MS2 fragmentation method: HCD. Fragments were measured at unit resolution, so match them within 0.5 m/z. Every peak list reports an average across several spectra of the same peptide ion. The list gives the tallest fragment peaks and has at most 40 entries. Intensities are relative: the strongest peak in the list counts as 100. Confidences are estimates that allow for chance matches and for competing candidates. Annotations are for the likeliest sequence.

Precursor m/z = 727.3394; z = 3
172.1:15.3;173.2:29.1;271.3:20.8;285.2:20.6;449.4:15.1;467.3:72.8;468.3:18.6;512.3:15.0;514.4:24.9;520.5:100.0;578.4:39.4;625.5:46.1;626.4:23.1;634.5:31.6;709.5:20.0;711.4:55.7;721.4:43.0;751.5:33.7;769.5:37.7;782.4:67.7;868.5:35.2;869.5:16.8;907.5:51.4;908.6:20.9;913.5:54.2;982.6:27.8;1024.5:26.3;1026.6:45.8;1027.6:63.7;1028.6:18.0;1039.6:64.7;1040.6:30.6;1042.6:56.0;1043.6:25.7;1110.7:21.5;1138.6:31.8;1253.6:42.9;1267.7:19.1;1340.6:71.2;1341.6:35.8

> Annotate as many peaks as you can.
467.3 → y4
711.4 → y6 +DE
782.4 → y7 +A
913.5 → y8 +M
1042.6 → y9 +E
1026.6 → y20^2+
285.2 → b3 +AGR
625.5 → b7
769.5 → b9 +GS
868.5 → b10 +V
982.6 → b11 +N
1039.6 → b12 +G
520.5 → b12^2+
1138.6 → b13 +V
1267.7 → b14 +E
634.5 → b14^2+
449.4 → y4-18
578.4 → y5-18
1024.5 → y9-18
721.4 → precursor-18^3+
468.3 → y4 13C
626.4 → b7 13C
869.5 → b10 13C
1040.6 → b12 13C
1043.6 → y9 13C

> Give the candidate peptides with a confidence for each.
#1 AGRPGADGSVNGVEMADEPTLH	0.99

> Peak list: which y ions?
y4, y6, y7, y8, y9 and y20.

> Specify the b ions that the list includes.
b3, b7, b9, b10, b11, b12, b13 and b14.

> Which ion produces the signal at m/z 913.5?
m/z 913.5 is identified as y8, representing the last 8 residues (MADEPTLH), charge 1+.